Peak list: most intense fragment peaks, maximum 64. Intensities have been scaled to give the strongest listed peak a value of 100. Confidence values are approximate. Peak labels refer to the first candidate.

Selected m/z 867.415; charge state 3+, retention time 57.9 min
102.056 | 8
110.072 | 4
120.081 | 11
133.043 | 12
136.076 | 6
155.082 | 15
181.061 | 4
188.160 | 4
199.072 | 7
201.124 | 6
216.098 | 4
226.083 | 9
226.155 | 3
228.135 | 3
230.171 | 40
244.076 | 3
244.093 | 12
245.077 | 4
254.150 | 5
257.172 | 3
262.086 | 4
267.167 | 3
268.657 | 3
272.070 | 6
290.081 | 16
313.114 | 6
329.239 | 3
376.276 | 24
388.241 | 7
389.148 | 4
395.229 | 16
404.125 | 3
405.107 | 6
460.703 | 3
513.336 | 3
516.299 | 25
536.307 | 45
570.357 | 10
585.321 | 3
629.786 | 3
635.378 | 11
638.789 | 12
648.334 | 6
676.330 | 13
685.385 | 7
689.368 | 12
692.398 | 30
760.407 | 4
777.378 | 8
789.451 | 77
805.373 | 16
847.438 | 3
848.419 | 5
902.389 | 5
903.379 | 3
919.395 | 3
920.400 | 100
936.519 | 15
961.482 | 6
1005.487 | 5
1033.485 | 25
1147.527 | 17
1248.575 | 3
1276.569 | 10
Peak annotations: y1 = 376.276, y2 = 536.307, y2^2 = 268.657, y3 = 635.378, y4 = 692.398, y5 = 789.451, y5^2 = 395.229, y6 = 936.519, b2 = 388.241, b3 = 516.299, b4 = 676.330, b5 = 805.373, b6 = 920.400, b7 = 1033.485, b8 = 1147.527, b9 = 1276.569, b6-18 = 902.389, b6-17 = 903.379, a4 = 648.334, a5 = 777.378, a7 = 1005.487, a9 = 1248.575, int. PG = 155.082, int. NE-28 = 216.098, int. NE-18 = 226.083, int. IN = 228.135, int. NE = 244.093, int. ED = 245.077, int. PGV = 254.150, int. C[Carbamidomethyl]E-28 = 262.086, int. C[Carbamidomethyl]E-18 = 272.070, int. C[Carbamidomethyl]E = 290.081, int. C[Carbamidomethyl]EV = 389.148, int. NEC[Carbamidomethyl] = 404.125, int. C[Carbamidomethyl]ED = 405.107, immonium E = 102.056, immonium F = 120.081, immonium C(cam) = 133.043, whole tag = 230.171
Hits:
  [TMT6plex]-GTQC[Carbamidomethyl]EDINEC[Carbamidomethyl]EVFPGVC[Carbamidomethyl]K[TMT6plex] - 0.99
Molecular formula: C103[13C]8H176N26[15N]2O37S3 | Calculated monoisotopic mass: 2599.2122 Da | Explained intensity: 83% | Cleavages seen: 14 of 17 | Protein's organism: Mus musculus | Neutral mass: 2599.223 Da | Order not shown by the fragments: G1-T2, C10-V12

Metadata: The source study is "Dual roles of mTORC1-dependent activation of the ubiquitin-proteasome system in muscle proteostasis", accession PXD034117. Material from Mus musculus was analysed. Conditions of this sample: material: skeletal muscle. The protease used was trypsin. Recorded on Q Exactive HF.